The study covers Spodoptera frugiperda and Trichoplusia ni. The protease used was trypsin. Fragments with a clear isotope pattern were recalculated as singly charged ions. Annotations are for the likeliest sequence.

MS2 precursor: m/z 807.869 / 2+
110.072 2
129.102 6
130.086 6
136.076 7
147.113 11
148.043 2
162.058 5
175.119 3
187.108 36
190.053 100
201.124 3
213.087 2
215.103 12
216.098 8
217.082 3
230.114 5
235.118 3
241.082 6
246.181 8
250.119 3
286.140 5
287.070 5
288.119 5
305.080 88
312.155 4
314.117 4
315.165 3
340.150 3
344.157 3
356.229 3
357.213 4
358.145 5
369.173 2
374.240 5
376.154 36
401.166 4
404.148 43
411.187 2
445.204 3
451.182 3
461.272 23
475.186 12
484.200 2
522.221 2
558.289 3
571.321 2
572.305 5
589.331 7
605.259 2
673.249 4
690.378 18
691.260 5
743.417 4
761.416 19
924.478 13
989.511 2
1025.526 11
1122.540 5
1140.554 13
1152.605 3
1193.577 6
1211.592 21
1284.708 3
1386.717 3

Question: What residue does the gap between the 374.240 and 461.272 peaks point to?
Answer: The spacing comes out at 87.032. That corresponds to serine (S), residue mass 87.032.

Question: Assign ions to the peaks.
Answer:
190.05,b1
305.08,b2
404.15,b3
187.11,int(DV-CO)
376.15,a3
461.27,y4
1211.59,y11
761.42,y7
690.38,y6
1140.55,y10
924.48,y8
475.19,b4
215.10,int(DV)
147.11,y1
1025.53,y9
246.18,y2
216.10,int(QS)
589.33,y5
136.08,Imm-Y
241.08,b2-CH4SO
130.09,y1-NH3
129.10,y1-H2O
1193.58,y11-H2O
162.06,a1
286.14,int(DVA)
230.11,int(TQ)
288.12,int(ADT)
572.31,y5-NH3
691.26,b6
1122.54,y10-H2O
374.24,y3
287.07,b2-H2O
357.21,y3-NH3
673.25,b6-H2O
401.17,int(DVAD)
315.17,int(SQV)
217.08,int(DT)
340.15,b3-CH4SO
356.23,y3-H2O
451.18,int(ADTY)
445.20,int(TQSQ)
344.16,int(QSQ)
571.32,y5-H2O
411.19,b4-CH4SO

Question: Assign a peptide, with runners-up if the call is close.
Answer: (ac)-M(ox)DVADTYATQSQVK
Certainty: 99%

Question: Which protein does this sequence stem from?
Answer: DNA replication licensing factor MCM6 (LOC118270792, A0A2H1VSP1, Spodoptera frugiperda), residues 1 to 14 (other genes whose proteins hold it: 1).

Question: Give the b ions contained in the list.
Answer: b1, b2, b3, b4 and b6.

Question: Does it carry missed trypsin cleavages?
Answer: Count: 0.